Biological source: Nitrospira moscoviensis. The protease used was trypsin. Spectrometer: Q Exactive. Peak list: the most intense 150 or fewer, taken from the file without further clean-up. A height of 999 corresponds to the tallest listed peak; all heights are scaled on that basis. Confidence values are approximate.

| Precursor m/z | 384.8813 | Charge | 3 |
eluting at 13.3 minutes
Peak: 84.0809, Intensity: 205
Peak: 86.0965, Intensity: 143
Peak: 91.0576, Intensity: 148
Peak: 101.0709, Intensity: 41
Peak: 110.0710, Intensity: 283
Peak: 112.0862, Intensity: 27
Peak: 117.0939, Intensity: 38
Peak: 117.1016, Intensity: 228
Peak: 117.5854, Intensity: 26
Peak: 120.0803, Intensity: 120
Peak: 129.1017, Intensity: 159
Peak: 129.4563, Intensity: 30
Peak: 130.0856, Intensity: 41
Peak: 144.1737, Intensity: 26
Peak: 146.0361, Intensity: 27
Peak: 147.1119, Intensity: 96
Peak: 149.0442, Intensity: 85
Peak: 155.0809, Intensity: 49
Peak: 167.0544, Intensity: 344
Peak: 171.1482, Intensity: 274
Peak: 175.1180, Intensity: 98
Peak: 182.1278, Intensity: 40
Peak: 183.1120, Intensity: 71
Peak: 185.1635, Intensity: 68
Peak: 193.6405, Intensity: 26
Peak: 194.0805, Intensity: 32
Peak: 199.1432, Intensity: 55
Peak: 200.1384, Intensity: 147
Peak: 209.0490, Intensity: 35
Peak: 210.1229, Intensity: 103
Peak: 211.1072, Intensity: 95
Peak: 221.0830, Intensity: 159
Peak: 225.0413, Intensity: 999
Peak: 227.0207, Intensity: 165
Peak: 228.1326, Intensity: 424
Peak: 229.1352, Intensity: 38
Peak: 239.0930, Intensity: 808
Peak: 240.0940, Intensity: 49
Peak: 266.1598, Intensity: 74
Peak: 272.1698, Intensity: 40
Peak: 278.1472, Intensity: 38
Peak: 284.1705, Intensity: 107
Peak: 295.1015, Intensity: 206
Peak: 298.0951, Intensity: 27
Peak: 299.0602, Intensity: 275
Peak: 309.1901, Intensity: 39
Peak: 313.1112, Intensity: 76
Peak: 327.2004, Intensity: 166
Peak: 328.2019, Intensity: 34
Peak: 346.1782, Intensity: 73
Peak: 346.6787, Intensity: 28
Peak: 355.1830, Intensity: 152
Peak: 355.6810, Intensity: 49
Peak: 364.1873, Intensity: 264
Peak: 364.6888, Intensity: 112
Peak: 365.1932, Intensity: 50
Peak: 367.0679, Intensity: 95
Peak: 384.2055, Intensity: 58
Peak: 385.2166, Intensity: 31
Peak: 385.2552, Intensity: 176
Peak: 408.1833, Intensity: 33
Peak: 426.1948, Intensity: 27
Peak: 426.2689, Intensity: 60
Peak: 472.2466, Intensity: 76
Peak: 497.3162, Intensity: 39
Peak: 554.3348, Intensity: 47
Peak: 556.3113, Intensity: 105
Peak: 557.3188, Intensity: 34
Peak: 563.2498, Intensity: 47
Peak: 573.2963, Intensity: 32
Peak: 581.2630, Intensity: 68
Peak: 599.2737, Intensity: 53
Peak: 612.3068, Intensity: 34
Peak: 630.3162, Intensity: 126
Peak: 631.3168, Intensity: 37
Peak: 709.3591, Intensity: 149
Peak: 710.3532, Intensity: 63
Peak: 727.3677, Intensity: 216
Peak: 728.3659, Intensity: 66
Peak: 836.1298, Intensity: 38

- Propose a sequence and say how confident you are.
  #1 VQVVPGTSTHK (prob. 0.99)

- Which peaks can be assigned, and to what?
  b2 228.13 | imm. H 110.07 | y7++ 364.19 | y7 727.37 | imm. K-NH3 84.08 | b3 327.20 | y1-H2O 129.10 | y7-H2O++ 355.18 | y7-H2O 709.36 | a2 200.14 | y6 630.32 | y7++ iso1 364.69 | y2 284.17 | b2-H2O 210.12 | y1 147.11 | b2-NH3 211.11 | y4 472.25 | y2-H2O 266.16 | internal-PGTSTH 581.26 | y7 iso1 728.37 | b4 426.27 | y7++ iso2 365.19 | y7-H2O++ iso1 355.68 | y1-NH3 130.09 | imm. Q 101.07 | b3-H2O 309.19 | b2 iso1 229.14 | y5-H2O++ 278.15 | y6 iso1 631.32 | b3 iso1 328.20 | y6-H2O 612.31 | y5 573.30